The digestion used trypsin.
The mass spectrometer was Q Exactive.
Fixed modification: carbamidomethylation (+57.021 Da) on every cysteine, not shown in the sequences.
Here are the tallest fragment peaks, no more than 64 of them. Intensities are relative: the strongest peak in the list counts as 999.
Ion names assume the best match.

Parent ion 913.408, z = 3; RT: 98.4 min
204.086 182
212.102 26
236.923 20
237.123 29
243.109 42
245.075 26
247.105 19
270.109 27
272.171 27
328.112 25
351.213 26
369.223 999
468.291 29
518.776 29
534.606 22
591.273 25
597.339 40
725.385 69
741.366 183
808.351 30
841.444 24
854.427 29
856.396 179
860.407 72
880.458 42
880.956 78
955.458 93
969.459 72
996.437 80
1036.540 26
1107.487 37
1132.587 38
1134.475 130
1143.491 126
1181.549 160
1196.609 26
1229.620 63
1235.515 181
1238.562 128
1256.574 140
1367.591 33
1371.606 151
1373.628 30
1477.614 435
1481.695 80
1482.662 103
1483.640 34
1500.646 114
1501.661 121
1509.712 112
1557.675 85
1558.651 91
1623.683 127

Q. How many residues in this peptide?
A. Number of residues: 23.

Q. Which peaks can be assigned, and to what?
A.
| m/z | ion |
|---|---|
| 237.123 | a2 |
| 245.075 | internal DE |
| 247.105 | b2-H2O |
| 270.109 | internal GPD |
| 272.171 | y2 |
| 328.112 | internal PDD |
| 351.213 | y3-H2O |
| 369.223 | y3 |
| 468.291 | y4 |
| 591.273 | y10 2+ |
| 597.339 | y5 |
| 725.385 | y6 |
| 808.351 | b6 |
| 854.427 | y7 |
| 969.459 | y8 |
| 996.437 | b8 |
| 1143.491 | b9 |
| 1181.549 | y10 |
| 1238.562 | y11 |
| 1256.574 | b10 |
| 1367.591 | y12 |
| 1371.606 | b11 |
| 1483.640 | b12-NH3 |
| 1500.646 | b12 |
| 1501.661 | b12 isotope |
| 1557.675 | b13 |

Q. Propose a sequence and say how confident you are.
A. YTEERESTFLDEGPDDEQEVPPR, probability 99%

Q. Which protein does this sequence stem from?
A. Microtubule associated protein 1A (MAP1A, F6VXP6, Macaca mulatta), residues 1908 to 1930 (other genes whose proteins hold it: 1).

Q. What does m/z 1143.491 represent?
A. What appears at m/z 1143.491 is b9, namely the first 9 residues (YTEERESTF), charge 1+.